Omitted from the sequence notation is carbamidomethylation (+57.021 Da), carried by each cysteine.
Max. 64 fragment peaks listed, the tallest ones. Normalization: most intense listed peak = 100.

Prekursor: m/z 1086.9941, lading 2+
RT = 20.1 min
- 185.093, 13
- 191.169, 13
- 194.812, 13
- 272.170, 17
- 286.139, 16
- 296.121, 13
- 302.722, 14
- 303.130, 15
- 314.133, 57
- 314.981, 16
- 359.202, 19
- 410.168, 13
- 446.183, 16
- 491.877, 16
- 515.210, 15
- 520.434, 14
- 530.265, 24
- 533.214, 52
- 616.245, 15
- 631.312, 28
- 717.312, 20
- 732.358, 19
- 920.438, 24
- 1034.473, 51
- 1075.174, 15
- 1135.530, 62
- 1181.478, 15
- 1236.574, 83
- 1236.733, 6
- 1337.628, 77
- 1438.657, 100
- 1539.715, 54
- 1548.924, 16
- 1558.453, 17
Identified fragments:
y14 1438.657
y12 1236.574
y13 1337.628
y11 1135.530
b3-H2O 314.133
y15 1539.715
b5 533.214
y10 1034.473
y6 631.312
y5 530.265
y9 920.438
y3 359.202
y7 732.358
y2 272.170
b4 446.183
b6-H2O 616.245
b5-H2O 515.210
int(STN) 303.130
int(SP) 185.093
Peptide call: [+42.0106]-TSTNSTTTTTTNSTTTGNSPR [99%]
PTMs: acetylation on the N-terminus
Monoisotopic mass: 2171.9778 Da
Intensity explained: 77%
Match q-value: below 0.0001
Species: Phaeodactylum tricornutum
Observed mass: 2171.974 Da

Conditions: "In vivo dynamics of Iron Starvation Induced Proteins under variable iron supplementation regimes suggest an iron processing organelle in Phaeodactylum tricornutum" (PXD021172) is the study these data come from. This one is from Phaeodactylum tricornutum. Sample conditions: material: cells. Digestion enzyme: trypsin. Acquired on Q Exactive Plus.